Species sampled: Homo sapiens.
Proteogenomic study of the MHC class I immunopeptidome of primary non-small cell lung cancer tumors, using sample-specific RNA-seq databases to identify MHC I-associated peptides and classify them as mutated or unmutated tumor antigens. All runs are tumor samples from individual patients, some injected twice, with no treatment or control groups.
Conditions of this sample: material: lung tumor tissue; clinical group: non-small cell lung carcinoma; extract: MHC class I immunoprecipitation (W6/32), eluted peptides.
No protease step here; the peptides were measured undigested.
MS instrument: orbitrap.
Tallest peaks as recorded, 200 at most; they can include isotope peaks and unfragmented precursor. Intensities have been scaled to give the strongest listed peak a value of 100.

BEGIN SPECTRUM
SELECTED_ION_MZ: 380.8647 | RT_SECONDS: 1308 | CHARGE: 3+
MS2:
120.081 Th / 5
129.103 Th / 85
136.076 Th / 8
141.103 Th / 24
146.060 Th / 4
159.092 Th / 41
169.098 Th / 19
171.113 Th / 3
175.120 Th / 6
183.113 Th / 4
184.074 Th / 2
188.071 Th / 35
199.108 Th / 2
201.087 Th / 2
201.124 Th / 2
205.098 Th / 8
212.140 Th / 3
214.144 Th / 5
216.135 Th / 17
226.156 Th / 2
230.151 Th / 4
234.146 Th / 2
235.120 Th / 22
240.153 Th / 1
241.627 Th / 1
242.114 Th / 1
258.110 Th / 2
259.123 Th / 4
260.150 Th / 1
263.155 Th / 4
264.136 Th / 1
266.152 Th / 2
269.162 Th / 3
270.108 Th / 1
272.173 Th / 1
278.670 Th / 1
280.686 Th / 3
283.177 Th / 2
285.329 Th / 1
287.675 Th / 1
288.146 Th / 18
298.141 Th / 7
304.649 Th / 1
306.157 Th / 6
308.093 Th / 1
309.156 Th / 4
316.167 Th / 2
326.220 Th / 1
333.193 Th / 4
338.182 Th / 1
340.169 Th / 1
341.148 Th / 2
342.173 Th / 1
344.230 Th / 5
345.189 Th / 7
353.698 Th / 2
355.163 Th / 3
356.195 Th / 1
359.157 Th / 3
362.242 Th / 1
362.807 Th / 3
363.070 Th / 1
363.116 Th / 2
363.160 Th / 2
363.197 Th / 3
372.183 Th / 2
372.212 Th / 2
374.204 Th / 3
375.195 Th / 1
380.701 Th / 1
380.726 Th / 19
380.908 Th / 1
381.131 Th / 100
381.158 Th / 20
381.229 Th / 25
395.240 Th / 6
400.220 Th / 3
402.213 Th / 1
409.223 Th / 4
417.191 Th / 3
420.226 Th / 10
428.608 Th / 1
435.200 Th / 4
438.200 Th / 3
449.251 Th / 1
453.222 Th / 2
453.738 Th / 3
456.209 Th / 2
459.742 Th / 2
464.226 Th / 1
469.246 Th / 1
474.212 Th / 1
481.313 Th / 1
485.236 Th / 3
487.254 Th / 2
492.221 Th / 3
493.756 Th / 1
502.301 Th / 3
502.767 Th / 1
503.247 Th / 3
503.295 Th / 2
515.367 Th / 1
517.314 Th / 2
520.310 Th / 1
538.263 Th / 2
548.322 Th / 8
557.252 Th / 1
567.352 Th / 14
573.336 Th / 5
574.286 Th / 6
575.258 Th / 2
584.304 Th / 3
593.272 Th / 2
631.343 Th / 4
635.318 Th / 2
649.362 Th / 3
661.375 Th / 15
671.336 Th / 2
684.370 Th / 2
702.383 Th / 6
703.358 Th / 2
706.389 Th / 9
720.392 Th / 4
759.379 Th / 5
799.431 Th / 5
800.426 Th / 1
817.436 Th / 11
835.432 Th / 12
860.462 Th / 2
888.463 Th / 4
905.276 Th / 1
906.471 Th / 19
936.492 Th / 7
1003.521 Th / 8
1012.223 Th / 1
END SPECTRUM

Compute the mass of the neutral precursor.
The expression (m/z − 1.00728) × 3 evaluates to 1139.572 Da.

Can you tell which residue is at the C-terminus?
Tryptophan, W.

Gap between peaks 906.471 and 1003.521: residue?
Between the peaks lies a gap of 97.050, matching proline (P), for which the residue mass is 97.053.

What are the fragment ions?
| m/z | ion |
|---|---|
| 159.092 | Imm-W |
| 205.098 | y1 |
| 235.120 | b2 |
| 258.110 | int(AEG) |
| 266.152 | y4-NH3++ |
| 288.146 | b3-H2O |
| 298.141 | int(PAE) |
| 306.157 | b3 |
| 316.167 | y2-NH3 |
| 326.220 | int(KSK-H2O) |
| 333.193 | y2 |
| 344.230 | int(KSK) |
| 345.189 | y6-NH3++ |
| 353.698 | y6++ |
| 355.163 | int(PAEG) |
| 359.157 | int(AEGT) |
| 374.204 | int(GTKS) |
| 402.213 | y3-H2O |
| 417.191 | b4-H2O |
| 420.226 | y3 |
| 435.200 | b4 |
| 453.738 | y8++ |
| 456.209 | int(PAEGT) |
| 459.742 | b9-H2O++ |
| 464.226 | a5 |
| 474.212 | b5-H2O |
| 492.221 | b5 |
| 493.756 | y9-NH3++ |
| 548.322 | y4 |
| 575.258 | b6-H2O |
| 584.304 | int(PAEGTK) |
| 593.272 | b6 |
| 649.362 | y5 |
| 703.358 | b7-H2O |
| 706.389 | y6 |
| 835.432 | y7 |
| 888.463 | y8-H2O |
| 906.471 | y8 |
| 936.492 | b9 |
| 1003.521 | y9 |

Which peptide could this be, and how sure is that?
HPAEGTKSKW (prob. 0.99)

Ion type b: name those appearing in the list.
b2, b3, b4, b5, b6 and b9.

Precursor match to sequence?
With a calculated m/z of 380.8647, the error comes to -0.1 ppm.